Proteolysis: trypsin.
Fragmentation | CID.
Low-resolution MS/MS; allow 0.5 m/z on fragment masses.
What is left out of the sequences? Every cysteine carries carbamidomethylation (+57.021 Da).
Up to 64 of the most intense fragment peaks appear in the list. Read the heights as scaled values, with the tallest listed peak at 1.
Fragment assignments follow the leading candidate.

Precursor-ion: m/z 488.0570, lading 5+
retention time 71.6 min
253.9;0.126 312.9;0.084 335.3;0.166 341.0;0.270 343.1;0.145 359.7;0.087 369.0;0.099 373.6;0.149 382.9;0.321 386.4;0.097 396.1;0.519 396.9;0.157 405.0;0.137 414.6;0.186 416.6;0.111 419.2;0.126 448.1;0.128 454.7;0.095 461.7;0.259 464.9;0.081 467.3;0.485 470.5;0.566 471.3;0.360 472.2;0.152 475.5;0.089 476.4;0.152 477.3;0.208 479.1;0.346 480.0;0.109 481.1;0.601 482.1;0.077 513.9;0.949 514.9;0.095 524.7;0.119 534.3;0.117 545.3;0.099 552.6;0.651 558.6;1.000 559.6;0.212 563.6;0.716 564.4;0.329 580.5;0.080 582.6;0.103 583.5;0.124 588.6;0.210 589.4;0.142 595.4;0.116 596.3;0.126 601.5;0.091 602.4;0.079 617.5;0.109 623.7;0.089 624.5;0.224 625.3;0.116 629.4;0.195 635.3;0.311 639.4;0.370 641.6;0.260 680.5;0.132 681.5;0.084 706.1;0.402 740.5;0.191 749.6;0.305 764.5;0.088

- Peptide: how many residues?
  It has 21 residues.

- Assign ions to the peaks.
  - b7²⁺, 382.9
- y8²⁺ or y4, 470.5
- y9²⁺, 513.9
- b5, 534.3
- y14³⁺, 558.6
- y5, 583.5
- b6 or y16³⁺, 635.3
- b11²⁺, 641.6
- y6, 680.5
- b12²⁺, 706.1
- b13²⁺, 749.6
- b7, 764.5

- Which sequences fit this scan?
  - AIHVITEPKEYESMQPIHVSK, 99%

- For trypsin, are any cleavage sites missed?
  Yes, 1; the enzyme did not cut after K9.

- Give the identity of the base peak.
  m/z 558.6 is assigned as y14³⁺, that is, the last 14 residues (PKEYESMQPIHVSK), charge 3+.

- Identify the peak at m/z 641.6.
  It is b11²⁺ at m/z 641.6: the first 11 residues (AIHVITEPKEY), charge 2+.